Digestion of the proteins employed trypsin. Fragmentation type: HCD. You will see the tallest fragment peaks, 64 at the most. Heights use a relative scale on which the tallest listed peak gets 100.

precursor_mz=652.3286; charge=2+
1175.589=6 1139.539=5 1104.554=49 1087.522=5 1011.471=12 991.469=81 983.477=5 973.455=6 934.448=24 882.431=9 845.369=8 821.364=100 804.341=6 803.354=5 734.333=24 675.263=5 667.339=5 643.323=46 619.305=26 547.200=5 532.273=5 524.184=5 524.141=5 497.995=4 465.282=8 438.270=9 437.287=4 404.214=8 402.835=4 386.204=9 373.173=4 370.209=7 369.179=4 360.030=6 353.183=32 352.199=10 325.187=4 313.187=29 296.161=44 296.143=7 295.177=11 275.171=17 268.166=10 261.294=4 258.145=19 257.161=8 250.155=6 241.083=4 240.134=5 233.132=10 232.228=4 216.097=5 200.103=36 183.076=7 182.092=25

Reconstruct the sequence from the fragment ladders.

The uncharged mass of the precursor at m/z 652.3286 (2+) is 1302.643 Da.

y ladder from the C-terminus, baseline water + proton = 19.018:
y2 275.171: +256.153 = a gap that fits K + Q (order open)
y3 404.214: +129.043 = E
y4 532.273: +128.059 = Q
y5 619.305: +87.032 = S
y6 734.333: +115.028 = D
y7 821.364: +87.031 = S
y8 934.448: +113.084 = L/I
y9 991.469: +57.021 = G
y10 1104.554: +113.085 = L/I
y11 1175.589: +71.035 = A
From the end of the y ladder to the whole peptide (MH+): 128.06 = Q

From a start of one proton (1.007), the b ions read from the N-terminal end:
b2 200.103: +199.096 = a gap that fits A + Q (order open)
b3 313.187: +113.084 = L/I
b4 370.209: +57.022 = G

What the steps support is QALGLSDSQE(256.153 Da); they leave the rest open. Read L as L or I.

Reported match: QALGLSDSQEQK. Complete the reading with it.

256.153: QK, 256.154 by calculation
The whole peptide comes to 1302.642 Da, against 1302.643 measured.

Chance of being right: 99%
Fragment ions: 182.092 is b2-H2O+ | 183.076 is b2-NH3+ | 200.103 is b2+ | 216.097 is SQ internal | 257.161 is y2-H2O+ | 258.145 is y2-NH3+ | 275.171 is y2+ | 295.177 is b3-H2O+ | 296.161 is b3-NH3+ | 313.187 is b3+ | 352.199 is b4-H2O+ | 353.183 is b4-NH3+ | 370.209 is b4+ | 373.173 is GLSD internal | 386.204 is y3-H2O+ | 404.214 is y3+ | 465.282 is b5-H2O+ | 532.273 is y4+ | 619.305 is y5+ | 643.323 is parent-H2O++ | 667.339 is b7-H2O+ | 734.333 is y6+ | 803.354 is y7-H2O+ | 804.341 is y7-NH3+ | 821.364 is y7+ | 882.431 is b9-H2O+ | 934.448 is y8+ | 973.455 is y9-H2O+ | 991.469 is y9+ | 1011.471 is b10-H2O+ | 1087.522 is y10-NH3+ | 1104.554 is y10+ | 1139.539 is b11-H2O+ | 1175.589 is y11+